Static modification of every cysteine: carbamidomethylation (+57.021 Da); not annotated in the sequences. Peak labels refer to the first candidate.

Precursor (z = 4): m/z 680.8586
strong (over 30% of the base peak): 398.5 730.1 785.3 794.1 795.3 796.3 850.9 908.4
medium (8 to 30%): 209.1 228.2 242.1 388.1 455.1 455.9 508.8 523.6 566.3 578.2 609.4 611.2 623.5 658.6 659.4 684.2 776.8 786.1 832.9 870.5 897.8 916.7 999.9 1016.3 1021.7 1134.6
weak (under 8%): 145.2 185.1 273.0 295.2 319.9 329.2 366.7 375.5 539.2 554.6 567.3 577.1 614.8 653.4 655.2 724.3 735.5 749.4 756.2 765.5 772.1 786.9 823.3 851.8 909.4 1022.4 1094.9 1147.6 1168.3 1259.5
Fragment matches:
295.2 y5^2
508.8 y9^2
566.3 y10^2 +D
730.1 y13^2 +VLD
794.1 y14^2 +Q
850.9 y15^2 +L
209.1 b2 +AH
398.5 b7^2
908.4 b8 +I
455.1 b8^2
1021.7 b9 +L
1134.6 b10 +L
1016.3 y9 or b18^2
909.4 b8 13C
Sequences that fit:
#1 AHPDIFNILLQVLDDGRLTDNQGR, probability 0.90
Mods: none
Molecular formula: C118H190N36O38
Explained intensity: 48%
Protein: Chaperone protein ClpB (clpB, D6GPV1)
Species: Filifactor alocis
Neutral mass: 2719.405 Da
Order not fixed by the main ion series: A1-H2, P3-N7, V12-D14, G16-T19, D20-R24

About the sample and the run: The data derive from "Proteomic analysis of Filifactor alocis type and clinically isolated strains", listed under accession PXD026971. Organism: Filifactor alocis. The study compares the whole proteomes of a Filifactor alocis reference strain and nine clinical oral isolates by label-free quantification, in triplicate cultures per strain. Strains carrying the RTX toxin gene ftxA are compared with strains lacking it. Conditions of this sample: material: cells; medium: fastidious anaerobe agar; time: 3 days; extract: tryptic digest (PreOmics iST). For digestion, trypsin was used. Setup: Orbitrap Fusion, HCD. Fragment m/z values are accurate only to about 0.5.